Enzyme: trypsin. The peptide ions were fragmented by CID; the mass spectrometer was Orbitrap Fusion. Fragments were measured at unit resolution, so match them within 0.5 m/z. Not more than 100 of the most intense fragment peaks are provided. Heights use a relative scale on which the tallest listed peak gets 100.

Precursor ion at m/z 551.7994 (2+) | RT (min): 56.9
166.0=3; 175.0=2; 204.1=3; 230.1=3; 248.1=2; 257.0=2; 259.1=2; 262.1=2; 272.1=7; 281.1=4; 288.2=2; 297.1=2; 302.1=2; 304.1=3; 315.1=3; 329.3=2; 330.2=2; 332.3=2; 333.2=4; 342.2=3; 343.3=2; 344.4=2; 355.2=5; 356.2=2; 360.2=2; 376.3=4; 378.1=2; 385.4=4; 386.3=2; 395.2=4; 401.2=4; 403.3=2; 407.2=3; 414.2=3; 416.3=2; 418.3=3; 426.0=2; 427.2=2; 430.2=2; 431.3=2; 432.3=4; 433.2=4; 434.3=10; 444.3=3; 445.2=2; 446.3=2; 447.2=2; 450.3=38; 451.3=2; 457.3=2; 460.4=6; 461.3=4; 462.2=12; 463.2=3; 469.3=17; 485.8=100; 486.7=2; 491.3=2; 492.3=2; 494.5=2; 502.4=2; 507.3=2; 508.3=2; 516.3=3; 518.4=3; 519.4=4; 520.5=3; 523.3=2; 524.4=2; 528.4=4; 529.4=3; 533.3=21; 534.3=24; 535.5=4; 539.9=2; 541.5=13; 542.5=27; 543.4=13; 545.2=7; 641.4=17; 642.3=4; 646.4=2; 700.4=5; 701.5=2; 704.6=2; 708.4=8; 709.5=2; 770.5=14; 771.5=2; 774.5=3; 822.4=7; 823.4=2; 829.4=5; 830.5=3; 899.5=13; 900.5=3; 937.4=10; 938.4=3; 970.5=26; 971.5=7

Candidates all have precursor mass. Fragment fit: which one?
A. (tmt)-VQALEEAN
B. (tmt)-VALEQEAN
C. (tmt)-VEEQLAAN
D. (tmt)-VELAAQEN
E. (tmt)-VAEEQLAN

A fits best. Matched b and y ions stand at 12 for A, 9 for B, 6 for C, 6 for D and 7 for E.

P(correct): 0.99
Fragment annotation: b7 (970.5), b4 (641.4), b5 (770.5), b6 (899.5), y4 (462.2), b7 iso1 (971.5), y3 (333.2), b3 (528.4), b4 iso1 (642.3), y2 (204.1), y4-H2O (444.3), b6 iso1 (900.5), y4 iso1 (463.2), y3-H2O (315.1), b5 iso1 (771.5), b2 (457.3), b1 (329.3)